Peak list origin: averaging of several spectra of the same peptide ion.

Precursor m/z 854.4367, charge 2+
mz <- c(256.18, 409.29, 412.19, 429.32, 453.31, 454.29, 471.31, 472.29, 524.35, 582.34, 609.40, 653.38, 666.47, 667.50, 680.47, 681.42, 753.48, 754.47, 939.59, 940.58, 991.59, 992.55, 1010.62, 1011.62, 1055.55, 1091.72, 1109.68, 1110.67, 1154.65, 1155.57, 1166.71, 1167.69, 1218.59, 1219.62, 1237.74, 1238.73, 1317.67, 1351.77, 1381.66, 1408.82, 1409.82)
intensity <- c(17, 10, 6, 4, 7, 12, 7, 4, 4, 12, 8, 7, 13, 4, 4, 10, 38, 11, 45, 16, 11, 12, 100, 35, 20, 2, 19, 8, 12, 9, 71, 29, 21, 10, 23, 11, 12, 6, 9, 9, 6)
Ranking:
1. ADIGNAGVASVSGSIFSR, probability 99%
Modified residues: none
Monoisotopic mass: 1706.8588 Da
Explained intensity: 79%
Bond coverage: 11 of 17
Order not shown by the fragments: A1-I3, S10-V11, S14-I15, F16-R18
Identified fragments:
y3 409.29
b5-H2O 453.31
b5-NH3 454.29
b5 471.31
b6-H2O 524.35
b7-NH3 582.34
y5 609.40
y6 666.47
y6 iso1 667.50
b8-H2O 680.47
b8-NH3 681.42
y7 753.48
y7 iso1 754.47
y9 939.59
y9 iso1 940.58
y10-H2O 992.55
y10 1010.62
y10 iso1 1011.62
y11-H2O 1091.72
y11 1109.68
y11 iso1 1110.67
y12 1166.71
y12 iso1 1167.69
y13 1237.74
y13 iso1 1238.73
y14 1351.77
y15 1408.82
y15 iso1 1409.82

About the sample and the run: The sample was sourced from Zea mays. The fragmentation method was HCD. Expect fragment mass errors of up to 0.5 m/z.